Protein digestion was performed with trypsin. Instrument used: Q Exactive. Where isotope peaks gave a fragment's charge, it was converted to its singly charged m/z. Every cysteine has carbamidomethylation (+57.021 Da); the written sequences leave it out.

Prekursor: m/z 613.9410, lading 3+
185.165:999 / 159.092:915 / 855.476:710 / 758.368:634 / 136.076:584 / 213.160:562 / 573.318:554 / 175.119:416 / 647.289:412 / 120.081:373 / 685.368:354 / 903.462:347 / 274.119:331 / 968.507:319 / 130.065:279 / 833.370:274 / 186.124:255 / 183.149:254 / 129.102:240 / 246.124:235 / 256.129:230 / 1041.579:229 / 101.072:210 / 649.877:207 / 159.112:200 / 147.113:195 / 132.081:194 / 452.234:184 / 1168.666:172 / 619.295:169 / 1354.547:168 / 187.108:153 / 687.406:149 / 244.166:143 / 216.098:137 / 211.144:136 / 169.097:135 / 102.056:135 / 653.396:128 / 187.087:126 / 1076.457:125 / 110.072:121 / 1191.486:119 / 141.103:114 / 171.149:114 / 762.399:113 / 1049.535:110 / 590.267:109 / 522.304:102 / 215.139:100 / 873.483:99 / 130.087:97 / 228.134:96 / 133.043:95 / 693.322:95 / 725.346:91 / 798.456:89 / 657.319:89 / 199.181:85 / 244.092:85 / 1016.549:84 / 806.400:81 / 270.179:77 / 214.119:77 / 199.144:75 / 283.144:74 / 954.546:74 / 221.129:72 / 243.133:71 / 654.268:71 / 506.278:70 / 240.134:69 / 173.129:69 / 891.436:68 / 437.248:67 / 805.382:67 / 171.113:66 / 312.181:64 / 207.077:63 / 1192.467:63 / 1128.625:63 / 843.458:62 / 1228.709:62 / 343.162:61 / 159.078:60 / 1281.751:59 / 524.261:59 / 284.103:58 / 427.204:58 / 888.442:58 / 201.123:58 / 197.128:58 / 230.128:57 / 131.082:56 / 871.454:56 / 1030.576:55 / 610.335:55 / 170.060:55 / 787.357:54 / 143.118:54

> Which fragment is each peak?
[(175.119, "y1 +R"), (312.181, "y2 +H"), (427.204, "y3 +S[+27.9949]"), (590.267, "y4 +Y"), (647.289, "y5 +G"), (833.370, "y6 +W"), (1076.457, "y8 +NE"), (1191.486, "y9 +D"), (1354.547, "y10 +Y"), (213.160, "b2 +IV"), (185.165, "a2"), (102.056, "immonium E"), (110.072, "immonium H"), (136.076, "immonium Y"), (159.092, "immonium W")]

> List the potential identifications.
IVSWYDNEWGYS[+27.9949]HR, 90%

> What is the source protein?
Glyceraldehyde-3-phosphate dehydrogenase, glycosomal (P22512), residues 329 to 342.